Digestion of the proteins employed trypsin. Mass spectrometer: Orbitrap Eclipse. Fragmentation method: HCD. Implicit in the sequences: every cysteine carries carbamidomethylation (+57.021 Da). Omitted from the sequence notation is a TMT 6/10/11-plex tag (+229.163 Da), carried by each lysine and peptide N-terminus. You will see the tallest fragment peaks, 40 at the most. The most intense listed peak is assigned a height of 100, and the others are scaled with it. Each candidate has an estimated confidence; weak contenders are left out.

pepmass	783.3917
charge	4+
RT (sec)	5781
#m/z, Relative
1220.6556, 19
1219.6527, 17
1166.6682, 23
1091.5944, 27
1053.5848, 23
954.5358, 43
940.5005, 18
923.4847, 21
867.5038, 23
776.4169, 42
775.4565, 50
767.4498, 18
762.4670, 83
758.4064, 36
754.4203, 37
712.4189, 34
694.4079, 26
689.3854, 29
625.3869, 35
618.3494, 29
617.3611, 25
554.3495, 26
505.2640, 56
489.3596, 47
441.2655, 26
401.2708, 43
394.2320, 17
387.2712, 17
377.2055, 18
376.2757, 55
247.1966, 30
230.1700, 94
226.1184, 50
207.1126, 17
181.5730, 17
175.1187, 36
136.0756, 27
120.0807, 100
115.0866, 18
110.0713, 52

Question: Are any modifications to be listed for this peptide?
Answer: Yes, the peptide carries oxidation on M1.

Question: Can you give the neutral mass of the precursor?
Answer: Evaluating 4 × (m/z − 1.00728) gives 3129.538 Da.

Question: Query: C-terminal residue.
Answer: Arginine, symbol R.

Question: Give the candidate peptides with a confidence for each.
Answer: M[Oxidation]QLASFLEDPQYQDQHSLHTEVIR
Confidence: 0.99
Other contenders: none

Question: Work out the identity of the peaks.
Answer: [(175.1187, "y1 +R"), (387.2712, "y3 +VI"), (617.3611, "y5 +TE"), (754.4203, "y6 +H"), (867.5038, "y7 +L"), (954.5358, "y8 +S"), (1091.5944, "y9 +H"), (1219.6527, "y10 +Q"), (377.2055, "b1 +M[Oxidation]"), (505.2640, "b2 +Q"), (618.3494, "b3 +L"), (689.3854, "b4 +A"), (776.4169, "b5 +S"), (923.4847, "b6 +F"), (441.2655, "b2-CH4SO"), (554.3495, "b3-CH4SO"), (625.3869, "b4-CH4SO"), (712.4189, "b5-CH4SO"), (758.4064, "b5-H2O"), (226.1184, "int PQ"), (110.0713, "immonium H"), (120.0807, "immonium F"), (136.0756, "immonium Y"), (230.1700, "tag ion"), (1220.6556, "y10 isotope")]